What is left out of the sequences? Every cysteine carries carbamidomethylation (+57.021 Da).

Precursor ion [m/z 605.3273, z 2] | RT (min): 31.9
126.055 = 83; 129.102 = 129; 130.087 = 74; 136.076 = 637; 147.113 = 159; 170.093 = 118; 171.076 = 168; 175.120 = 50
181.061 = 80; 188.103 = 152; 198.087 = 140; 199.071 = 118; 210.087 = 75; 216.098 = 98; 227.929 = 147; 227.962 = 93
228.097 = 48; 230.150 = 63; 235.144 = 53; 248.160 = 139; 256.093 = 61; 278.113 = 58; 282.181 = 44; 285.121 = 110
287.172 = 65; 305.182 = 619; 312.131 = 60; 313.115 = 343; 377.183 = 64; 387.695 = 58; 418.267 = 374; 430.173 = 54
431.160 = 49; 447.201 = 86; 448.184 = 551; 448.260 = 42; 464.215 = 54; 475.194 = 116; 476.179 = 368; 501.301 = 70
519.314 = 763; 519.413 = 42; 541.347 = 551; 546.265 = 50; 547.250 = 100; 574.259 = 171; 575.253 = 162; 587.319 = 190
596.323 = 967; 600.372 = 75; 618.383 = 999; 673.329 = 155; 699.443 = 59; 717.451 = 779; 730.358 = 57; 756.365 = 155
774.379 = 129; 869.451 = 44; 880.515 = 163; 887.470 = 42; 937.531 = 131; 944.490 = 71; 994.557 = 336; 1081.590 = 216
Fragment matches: 129.10 (y1-H2O) | 130.09 (y1-NH3) | 136.08 (immonium Y) | 147.11 (y1) | 188.10 (a2) | 198.09 (b2-H2O) | 199.07 (b2-NH3) | 216.10 (b2) | 230.15 (y2-H2O) | 248.16 (y2) | 256.09 (b3-NH3) | 278.11 (internal-GGY) | 287.17 (y3-H2O) | 305.18 (y3) | 312.13 (b4-H2O) | 313.12 (b4-NH3) | 377.18 (internal-GGYV) | 418.27 (y4) | 475.19 (b5-H2O) | 476.18 (b5-NH3) | 501.30 (y5-H2O) | 519.31 (y5) | 574.26 (b6-H2O) | 596.32 (parent-H2O++) | 600.37 (y6-H2O) | 618.38 (y6) | 673.33 (b7-H2O) | 699.44 (y7-H2O) | 717.45 (y7) | 774.38 (b8-H2O) | 880.52 (y8) | 887.47 (b9-H2O) | 937.53 (y9) | 944.49 (b10-H2O) | 994.56 (y10) | 1081.59 (y11)
Ranking: {"QSGGYVVTIGTK": "99%"}
Mods: none
Molecular formula: C53H88N14O18
Calculated mass: 1208.6401 Da
Mass error: -0.0 ppm
Matched intensity: 73%
Bond coverage: 11 of 11
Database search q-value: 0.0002
Source protein: Regucalcin (Rgn, A0AAX6QAM2)
Position in protein: 67-78
Organism: Heterocephalus glaber
Neutral mass: 1208.640 Da
Residues the ladder does not order: none

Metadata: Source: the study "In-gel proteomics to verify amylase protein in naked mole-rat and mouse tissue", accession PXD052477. The study's record names Mus musculus and Heterocephalus glaber. Digestion: trypsin. The fragmentation method was HCD, and the measurements were made on Orbitrap Exploris 480.